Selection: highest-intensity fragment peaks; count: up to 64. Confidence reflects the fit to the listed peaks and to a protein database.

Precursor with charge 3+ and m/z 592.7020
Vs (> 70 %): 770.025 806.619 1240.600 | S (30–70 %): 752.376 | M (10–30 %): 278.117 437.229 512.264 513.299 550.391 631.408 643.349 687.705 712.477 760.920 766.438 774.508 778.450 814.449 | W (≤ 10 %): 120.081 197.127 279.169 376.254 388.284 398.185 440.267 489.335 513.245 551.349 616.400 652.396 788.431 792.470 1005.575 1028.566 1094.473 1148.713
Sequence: [TMTpro]-ALYNLLAYVK[TMTpro]
Estimated probability: 75%
Observed mass: 1775.084 Da
Annotation:
- b(1), 376.254
- b(2), 489.335
- y(2), 550.391
- b(3), 652.396
- b(4), 766.438

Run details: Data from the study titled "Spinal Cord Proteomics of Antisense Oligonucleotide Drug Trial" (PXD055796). Species: Homo sapiens. Recorded for this sample: run type: fraction series; material: spinal cord tissue; extract: high-pH reversed-phase peptide fraction; fraction: 58. The sample was digested using trypsin. The measurements used Orbitrap Astral as the mass spectrometer and HCD for fragmentation.